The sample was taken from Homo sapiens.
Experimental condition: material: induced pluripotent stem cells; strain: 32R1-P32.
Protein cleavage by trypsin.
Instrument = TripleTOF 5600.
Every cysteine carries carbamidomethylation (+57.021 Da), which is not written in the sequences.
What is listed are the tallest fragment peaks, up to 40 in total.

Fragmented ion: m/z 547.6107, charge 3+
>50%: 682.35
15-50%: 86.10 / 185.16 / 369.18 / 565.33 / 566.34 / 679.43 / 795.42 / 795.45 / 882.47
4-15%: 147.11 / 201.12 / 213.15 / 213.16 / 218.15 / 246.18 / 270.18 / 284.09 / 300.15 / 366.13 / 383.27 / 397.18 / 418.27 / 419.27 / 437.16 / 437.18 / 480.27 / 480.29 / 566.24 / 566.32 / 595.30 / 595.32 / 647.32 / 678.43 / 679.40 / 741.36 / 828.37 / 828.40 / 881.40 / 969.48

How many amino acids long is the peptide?
Number of residues: 15.

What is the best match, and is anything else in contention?
VIGIECSSISDYAVK
Reliability: firm, 99%

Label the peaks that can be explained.
m/z 86.10: immonium L/I
m/z 147.11: y1
m/z 185.16: a2
m/z 201.12: int(SI)
m/z 213.16: b2
m/z 246.18: y2
m/z 270.18: b3
m/z 383.27: b4
m/z 480.29: y4
m/z 595.32: y5
m/z 682.35: y6
m/z 741.36: b7-H2O
m/z 795.42: y7
m/z 828.40: b8-H2O
m/z 882.47: y8
m/z 969.48: y9

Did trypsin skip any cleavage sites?
There are none.

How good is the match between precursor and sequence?
Calculated m/z: 547.6115; error: -1.5 ppm.

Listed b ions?
b2, b3 and b4.

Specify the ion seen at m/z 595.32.
The ion y5 accounts for m/z 595.32: the last 5 residues (DYAVK), charge 1+.